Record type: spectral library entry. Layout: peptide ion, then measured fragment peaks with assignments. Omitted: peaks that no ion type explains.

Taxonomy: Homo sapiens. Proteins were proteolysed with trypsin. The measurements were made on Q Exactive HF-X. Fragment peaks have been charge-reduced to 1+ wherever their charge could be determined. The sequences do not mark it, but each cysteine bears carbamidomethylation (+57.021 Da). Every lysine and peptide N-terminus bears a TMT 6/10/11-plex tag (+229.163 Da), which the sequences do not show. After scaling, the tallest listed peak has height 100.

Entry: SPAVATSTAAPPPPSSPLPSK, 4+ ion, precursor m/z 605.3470
[195.11,10] <int. PP>, [230.17,69] <intact tag>, [317.20,10] <b1>, [376.28,34] <y1>, [463.31,30] <y2>
[485.29,21] <b3>, [560.36,100] <y3>, [584.36,43] <b4>, [655.40,48] <b5>, [756.45,25] <b6>
[770.50,9] <y5>, [825.47,10] <b7-H2O>, [926.52,8] <b8-H2O>, [997.56,8] <b9-H2O>, [1041.62,6] <y8>
[1086.60,8] <b10>, [1138.67,28] <y9>, [1235.72,10] <y10>
Match confidence: very high, 99%

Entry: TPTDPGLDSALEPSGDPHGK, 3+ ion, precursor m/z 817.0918
[102.06,5] <Imm-E>, [110.07,10] <Imm-H>, [155.08,5] <int. PG>, [185.09,4] <int. PS>, [207.12,5] <int. PH-CO>
[230.17,40] <intact tag>, [235.12,10] <int. PH>, [303.22,5] <a1>, [331.22,20] <b1>, [357.14,15] <int. PSGD>
[376.28,12] <y1>, [383.19,24] <int. DPGL>, [433.30,46] <y2>, [529.32,5] <b3>, [570.36,42] <y3>
[626.34,4] <b4-H2O>, [644.35,84] <b4>, [649.40,11] <y4-H2O>, [667.41,100] <y4>, [798.42,40] <b6>
[839.46,4] <y6>, [911.51,15] <b7>, [926.49,7] <y7>, [1023.55,43] <y8>, [1026.53,8] <b8>
[1095.56,8] <b9-H2O>, [1113.57,9] <b9>, [1134.58,6] <y9-H2O>, [1166.59,4] <b10-H2O>, [1184.60,8] <b10>
Match confidence: very high, 99%

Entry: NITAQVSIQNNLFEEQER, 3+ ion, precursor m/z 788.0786
[101.07,20] <Imm-Q>, [120.08,37] <Imm-F>, [175.12,37] <y1>, [230.17,100] <intact tag>, [344.21,17] <b1>
[432.22,12] <y3>, [457.30,25] <b2>, [540.34,30] <b3-H2O>, [558.35,45] <b3>, [561.26,13] <y4>
[611.37,34] <b4-H2O>, [629.38,42] <b4>, [690.31,16] <y5>, [729.45,9] <a5>, [757.44,67] <b5>
[837.38,32] <y6>, [856.51,18] <b6>, [925.53,28] <b7-H2O>, [943.54,22] <b7>, [950.46,13] <y7>
[1064.50,11] <y8>, [1178.55,20] <y9>, [1289.58,10] <y10-NH3>, [1306.61,10] <y10>
Match confidence: very high, 99%

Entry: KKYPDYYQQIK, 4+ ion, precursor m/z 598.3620
[101.07,4] <Imm-Q>, [136.08,42] <Imm-Y>, [230.17,26] <intact tag>, [376.28,31] <y1>, [489.36,12] <y2>
[600.39,4] <y3-NH3>, [617.42,7] <y3>, [745.48,2] <y4>, [1079.75,8] <a3>, [1107.75,6] <b3>
[1319.83,100] <b5>, [1454.90,4] <a6>, [1455.90,7] <a6 isotope>, [1482.90,14] <b6>, [1617.97,13] <a7>
[1645.96,9] <b7>, [1774.02,7] <b8>
Match confidence: very high, 99%